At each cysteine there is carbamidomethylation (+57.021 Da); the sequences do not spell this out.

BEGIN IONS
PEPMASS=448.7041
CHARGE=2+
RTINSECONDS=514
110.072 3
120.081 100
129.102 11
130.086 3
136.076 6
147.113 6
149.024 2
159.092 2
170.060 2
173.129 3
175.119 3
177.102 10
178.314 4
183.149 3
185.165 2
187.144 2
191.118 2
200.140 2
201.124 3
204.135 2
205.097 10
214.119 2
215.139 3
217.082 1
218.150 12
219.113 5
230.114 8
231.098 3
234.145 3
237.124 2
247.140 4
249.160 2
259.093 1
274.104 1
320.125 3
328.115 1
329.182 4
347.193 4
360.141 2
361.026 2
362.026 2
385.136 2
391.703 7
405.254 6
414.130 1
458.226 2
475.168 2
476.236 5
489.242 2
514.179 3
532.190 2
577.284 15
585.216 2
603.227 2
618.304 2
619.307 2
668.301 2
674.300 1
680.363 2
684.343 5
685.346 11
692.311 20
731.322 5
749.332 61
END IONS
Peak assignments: 147.11 y1 +K | 218.15 y2 +A | 347.19 y3 +E | 476.24 y4 +E | 577.28 y5 +T | 692.31 y6 +D | 749.33 y7 +G | 205.10 b2 +FG | 320.13 b3 +D | 129.10 y1-H2O | 130.09 y1-NH3 | 200.14 y2-H2O | 201.12 y2-NH3 | 329.18 y3-H2O | 458.23 y4-H2O | 674.30 y6-H2O | 731.32 y7-H2O | 177.10 a2 | 217.08 internal-DT | 231.10 internal-TE | 259.09 internal-EE | 274.10 internal-GDT | 360.14 internal-TEE | 475.17 internal-DTEE | 120.08 imm F
Best match: FGDTEEAK, very strong
Bond coverage: 7 of 7
Protein: Alpha-1-antitrypsin (SERPINA1, P01009)
Measured neutral mass: 895.394 Da
Order not fixed by the main ion series: none

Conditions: Species: Homo sapiens. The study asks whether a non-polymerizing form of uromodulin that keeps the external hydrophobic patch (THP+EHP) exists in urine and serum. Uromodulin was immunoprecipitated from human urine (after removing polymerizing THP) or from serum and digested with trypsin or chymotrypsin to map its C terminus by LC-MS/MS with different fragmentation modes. Sample conditions: method: Orbitrap Fusion Lumos, trypsin digest, EThcD. The proteins had been digested by trypsin. Ions fragmented via HCD.